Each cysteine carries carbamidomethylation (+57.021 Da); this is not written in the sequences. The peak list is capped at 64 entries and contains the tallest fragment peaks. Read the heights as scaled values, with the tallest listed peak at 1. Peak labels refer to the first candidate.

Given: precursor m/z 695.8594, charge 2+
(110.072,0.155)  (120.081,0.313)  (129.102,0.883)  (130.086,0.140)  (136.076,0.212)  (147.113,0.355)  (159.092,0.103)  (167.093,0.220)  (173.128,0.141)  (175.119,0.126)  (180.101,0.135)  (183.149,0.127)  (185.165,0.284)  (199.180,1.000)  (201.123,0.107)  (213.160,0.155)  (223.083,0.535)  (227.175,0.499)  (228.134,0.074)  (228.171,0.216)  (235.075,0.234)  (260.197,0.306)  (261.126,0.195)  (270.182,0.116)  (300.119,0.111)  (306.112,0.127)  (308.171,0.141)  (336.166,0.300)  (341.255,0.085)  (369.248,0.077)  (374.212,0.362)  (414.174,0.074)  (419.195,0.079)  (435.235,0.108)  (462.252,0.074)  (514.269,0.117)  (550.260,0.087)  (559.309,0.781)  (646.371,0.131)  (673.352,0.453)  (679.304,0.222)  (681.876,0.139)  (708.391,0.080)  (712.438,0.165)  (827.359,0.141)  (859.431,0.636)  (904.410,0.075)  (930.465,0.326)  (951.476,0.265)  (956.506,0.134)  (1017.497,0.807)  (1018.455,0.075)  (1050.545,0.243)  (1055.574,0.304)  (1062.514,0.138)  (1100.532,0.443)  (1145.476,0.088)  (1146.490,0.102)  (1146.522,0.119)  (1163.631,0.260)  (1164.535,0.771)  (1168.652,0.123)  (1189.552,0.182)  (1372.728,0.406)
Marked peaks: 147.113 y1 +K, 260.197 y2 +L, 462.252 y4 +SD, 559.309 y5 +P, 673.352 y6 +N, 859.431 y7 +W, 930.465 y8 +A, 1017.497 y9 +S, 1164.535 y10 +M[Oxidation], 227.175 b2 +II, 374.212 b3 +M[Oxidation], 129.102 y1-18, 130.086 y1-17, 1100.532 y10-64, 1146.522 y10-18, 514.269 b5-18, 199.180 a2, 235.075 int M[Oxidation]S, 261.126 int IM[Oxidation], 300.119 int PSD, 306.112 int M[Oxidation]SA, 419.195 int IM[Oxidation]SA, 159.092 imm. W
Proposed peptide: IIM[Oxidation]SAWNPSDLK
Posterior probability: 99%
Calculated mass: 1389.6962 Da | Bonds covered: 9 of 11

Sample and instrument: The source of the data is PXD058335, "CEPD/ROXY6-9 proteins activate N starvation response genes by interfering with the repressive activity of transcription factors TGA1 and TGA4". Source organism: Arabidopsis thaliana. Sample details: strain: Col-0; material: root; treatment: biotin 150 µM, 1 h; extract: streptavidin pull-down of biotinylated proteins. Proteolysis was carried out with trypsin. The instrument used was Q Exactive HF. Where isotope peaks gave a fragment's charge, it was converted to its singly charged m/z.